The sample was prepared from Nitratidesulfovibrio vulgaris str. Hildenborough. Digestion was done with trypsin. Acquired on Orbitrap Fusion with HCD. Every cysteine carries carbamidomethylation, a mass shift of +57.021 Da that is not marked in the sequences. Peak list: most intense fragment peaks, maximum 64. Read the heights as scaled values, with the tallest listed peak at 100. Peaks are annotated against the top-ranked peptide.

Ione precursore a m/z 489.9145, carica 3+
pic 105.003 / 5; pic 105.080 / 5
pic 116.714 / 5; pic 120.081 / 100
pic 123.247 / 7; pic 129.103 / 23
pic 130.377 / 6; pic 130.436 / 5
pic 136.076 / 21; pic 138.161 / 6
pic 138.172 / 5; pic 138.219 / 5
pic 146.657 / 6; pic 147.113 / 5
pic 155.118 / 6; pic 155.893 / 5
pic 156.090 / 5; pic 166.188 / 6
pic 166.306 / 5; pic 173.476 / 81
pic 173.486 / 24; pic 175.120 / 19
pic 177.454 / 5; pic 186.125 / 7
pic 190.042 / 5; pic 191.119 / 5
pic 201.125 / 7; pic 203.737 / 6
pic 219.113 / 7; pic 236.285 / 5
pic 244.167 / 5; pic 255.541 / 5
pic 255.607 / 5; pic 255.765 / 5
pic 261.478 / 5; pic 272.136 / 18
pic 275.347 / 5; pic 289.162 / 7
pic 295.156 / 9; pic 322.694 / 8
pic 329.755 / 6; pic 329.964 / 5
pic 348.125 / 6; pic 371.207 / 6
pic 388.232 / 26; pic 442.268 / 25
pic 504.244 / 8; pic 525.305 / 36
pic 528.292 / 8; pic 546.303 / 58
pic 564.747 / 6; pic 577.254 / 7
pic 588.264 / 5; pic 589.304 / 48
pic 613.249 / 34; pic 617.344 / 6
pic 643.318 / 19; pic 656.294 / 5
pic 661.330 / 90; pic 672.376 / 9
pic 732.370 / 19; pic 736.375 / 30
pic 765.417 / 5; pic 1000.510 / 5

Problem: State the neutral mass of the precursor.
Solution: The calculation (m/z − 1.00728) × 3 returns 1466.722 Da.

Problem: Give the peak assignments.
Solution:
m/z 175.120: y(1) +R
m/z 289.162: y(2) +N
m/z 388.232: y(3) +V
m/z 546.303: y(5) +GT
m/z 661.330: y(6) +D
m/z 732.370: y(7) +A
m/z 442.268: b(4)
m/z 589.304: b(5) +M[Oxidation]
m/z 295.156: b(5)^2
m/z 736.375: b(6) +F
m/z 272.136: y(2)-NH3
m/z 371.207: y(3)-NH3
m/z 528.292: y(5)-H2O
m/z 643.318: y(6)-H2O
m/z 525.305: b(5)-CH4SO
m/z 672.376: b(6)-CH4SO
m/z 191.119: internal FA-CO
m/z 201.125: internal TV
m/z 219.113: internal FA
m/z 348.125: internal EAM[Oxidation]
m/z 120.081: imm(F)

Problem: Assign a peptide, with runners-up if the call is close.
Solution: KLEAM[Oxidation]FADGTVNR
Estimated probability: 0.99